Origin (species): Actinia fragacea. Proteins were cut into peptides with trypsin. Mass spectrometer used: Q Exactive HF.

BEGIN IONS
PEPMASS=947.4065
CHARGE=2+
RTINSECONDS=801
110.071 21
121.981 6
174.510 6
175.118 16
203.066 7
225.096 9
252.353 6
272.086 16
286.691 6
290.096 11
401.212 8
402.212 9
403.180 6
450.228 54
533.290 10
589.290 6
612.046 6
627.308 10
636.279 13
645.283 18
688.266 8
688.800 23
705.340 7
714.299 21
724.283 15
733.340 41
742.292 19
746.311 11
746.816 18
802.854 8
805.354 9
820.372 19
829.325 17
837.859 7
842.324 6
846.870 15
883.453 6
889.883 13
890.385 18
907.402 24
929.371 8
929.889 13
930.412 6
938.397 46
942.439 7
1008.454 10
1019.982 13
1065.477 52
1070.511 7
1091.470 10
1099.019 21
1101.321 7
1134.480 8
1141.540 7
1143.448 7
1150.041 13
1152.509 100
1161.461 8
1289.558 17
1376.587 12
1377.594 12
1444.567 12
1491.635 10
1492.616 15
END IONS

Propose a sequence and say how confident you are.
DSSIDSHSGTSSPADSSTR 99%

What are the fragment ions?
175.118,y1
450.228,y4
733.340,y7
820.372,y8
907.402,y9
1008.454,y10
1065.477,y11
1152.509,y12
1289.558,y13
645.283,y13++
1376.587,y14
688.800,y14++
1491.635,y15
746.311,y15++
802.854,y16++
889.883,y18++
203.066,b2
290.096,b3
403.180,b4
742.292,b7
829.325,b8
1161.461,b12
1444.567,b15
890.385,y9-NH3
1134.480,y12-H2O
636.279,y13-H2O++
837.859,y17-NH3++
272.086,b3-H2O
724.283,b7-H2O
1143.448,b12-H2O
714.299,a7
938.397,p-H2O++
225.096,internal-SH
110.071,immonium H
746.816,y15++ M+1
1377.594,y14 M+1

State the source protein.
Unconventional myosin-XVIIIa-like (LOC116286766, A0A6P8H9N8, Actinia tenebrosa), residues 2122 to 2140.

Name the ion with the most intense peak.
That peak, m/z 1152.509, is y12: the last 12 residues (SGTSSPADSSTR), charge 1+.

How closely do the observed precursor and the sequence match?
The theoretical m/z is 947.4065, which gives an error of 0.0 ppm.

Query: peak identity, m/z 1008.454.
m/z 1008.454 is y10: the last 10 residues (TSSPADSSTR), charge 1+.